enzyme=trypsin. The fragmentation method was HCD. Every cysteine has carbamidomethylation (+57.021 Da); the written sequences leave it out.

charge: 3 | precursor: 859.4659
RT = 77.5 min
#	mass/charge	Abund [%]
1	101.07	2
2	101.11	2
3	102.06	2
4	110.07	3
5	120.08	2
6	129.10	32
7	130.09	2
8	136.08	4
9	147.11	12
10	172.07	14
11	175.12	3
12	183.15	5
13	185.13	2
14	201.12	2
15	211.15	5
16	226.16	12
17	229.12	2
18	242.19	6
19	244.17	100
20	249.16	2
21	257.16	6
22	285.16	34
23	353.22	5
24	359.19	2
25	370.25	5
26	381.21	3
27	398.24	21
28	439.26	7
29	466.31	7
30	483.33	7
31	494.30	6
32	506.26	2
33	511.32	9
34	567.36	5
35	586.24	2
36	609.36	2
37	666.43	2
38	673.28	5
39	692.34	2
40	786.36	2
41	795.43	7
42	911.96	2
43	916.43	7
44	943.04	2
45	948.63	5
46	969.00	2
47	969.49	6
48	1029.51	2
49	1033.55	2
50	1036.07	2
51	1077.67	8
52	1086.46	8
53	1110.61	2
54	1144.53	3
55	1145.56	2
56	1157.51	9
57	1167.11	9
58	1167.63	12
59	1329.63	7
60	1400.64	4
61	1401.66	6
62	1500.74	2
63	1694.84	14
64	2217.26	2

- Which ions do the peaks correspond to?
  101.07 -> Imm-Q, 101.11 -> Imm-K, 102.06 -> Imm-E, 110.07 -> Imm-H, 120.08 -> Imm-F, 129.10 -> y1-H2O, 130.09 -> y1-NH3, 147.11 -> y1, 172.07 -> b2, 183.15 -> internal PI-CO, 201.12 -> internal IS, 211.15 -> internal PI, 226.16 -> y2-H2O, 229.12 -> internal VE, 242.19 -> internal LK, 244.17 -> y2, 257.16 -> a3, 285.16 -> b3, 359.19 -> y3, 370.25 -> a4, 381.21 -> b4-NH3, 398.24 -> b4, 466.31 -> b9-NH3^2, 483.33 -> a5, 494.30 -> b5-NH3, 506.26 -> y4, 511.32 -> b5, 586.24 -> internal HWFD, 609.36 -> internal PIVEVA, 692.34 -> y5, 911.96 -> y16-H2O^2, 916.43 -> y7, 943.04 -> b18^2, 948.63 -> b9, 969.49 -> y17^2, 1029.51 -> y8, 1033.55 -> y18^2, 1036.07 -> b19^2, 1077.67 -> b10, 1144.53 -> y9, 1167.11 -> b21^2, 1329.63 -> y11, 1400.64 -> y12

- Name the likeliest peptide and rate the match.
  GNLLLKPIVEVAGQDISHWFDPK
Chance of being right: 0.99
Other candidates: none in contention

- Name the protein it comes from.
  Cytochrome b5 domain-containing protein 1 (CYB5D1, Q6P9G0), residues 54 to 76.

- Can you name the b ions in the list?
  b2, b3, b4, b5, b9, b10, b18, b19 and b21.

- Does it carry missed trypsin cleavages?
  Zero.

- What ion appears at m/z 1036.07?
  It is b19^2 at m/z 1036.07: the first 19 residues (GNLLLKPIVEVAGQDISHW), charge 2+.